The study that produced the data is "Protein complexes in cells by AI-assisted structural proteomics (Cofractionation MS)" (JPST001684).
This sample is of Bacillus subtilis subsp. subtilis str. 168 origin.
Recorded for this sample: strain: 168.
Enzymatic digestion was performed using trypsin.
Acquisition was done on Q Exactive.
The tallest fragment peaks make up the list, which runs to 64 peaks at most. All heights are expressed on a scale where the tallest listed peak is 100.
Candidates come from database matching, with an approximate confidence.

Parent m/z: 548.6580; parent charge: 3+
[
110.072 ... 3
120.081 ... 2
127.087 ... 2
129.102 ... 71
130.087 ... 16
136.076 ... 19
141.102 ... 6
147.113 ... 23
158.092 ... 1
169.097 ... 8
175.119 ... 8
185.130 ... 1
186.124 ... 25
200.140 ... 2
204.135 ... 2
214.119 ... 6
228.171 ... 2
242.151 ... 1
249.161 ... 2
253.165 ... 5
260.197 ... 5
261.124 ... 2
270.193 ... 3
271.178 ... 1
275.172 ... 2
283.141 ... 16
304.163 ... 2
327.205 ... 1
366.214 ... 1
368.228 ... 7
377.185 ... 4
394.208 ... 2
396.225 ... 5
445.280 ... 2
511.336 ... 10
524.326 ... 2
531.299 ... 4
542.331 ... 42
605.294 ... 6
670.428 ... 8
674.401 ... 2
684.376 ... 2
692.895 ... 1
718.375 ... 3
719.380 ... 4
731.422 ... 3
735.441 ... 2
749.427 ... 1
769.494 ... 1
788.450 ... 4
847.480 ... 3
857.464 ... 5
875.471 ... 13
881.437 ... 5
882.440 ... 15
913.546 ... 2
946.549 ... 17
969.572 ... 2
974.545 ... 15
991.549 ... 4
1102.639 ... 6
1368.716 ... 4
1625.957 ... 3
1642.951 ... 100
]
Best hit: LRIQYGGSVKPANIK - 0.99
Mods: none
Calculated mass: 1642.9519 Da
Mass error: +0.2 ppm
Bond coverage: 11 of 14
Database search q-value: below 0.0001
Protein's organism: Bacillus subtilis
Measured neutral mass: 1642.952 Da
Order not fixed by the main ion series: L1-R2, I3-Q4, A12-N13
Annotation:
147.11 y1
260.20 y2
445.28 y4
542.33 y5
670.43 y6
769.49 y7
913.55 y9
270.19 b2
511.34 b4
674.40 b5
731.42 b6
366.21 b6 2+
788.45 b7
875.47 b8
974.55 b9
1102.64 b10
692.90 b13 2+
749.43 b14 2+
129.10 y1-H2O
130.09 y1-NH3
327.21 y6-NH3 2+
253.17 b2-NH3
127.09 b2-NH3 2+
857.46 b8-H2O
684.38 b13-NH3 2+
847.48 a8
946.55 a9
283.14 internal PAN
396.23 internal PANI
136.08 Y immonium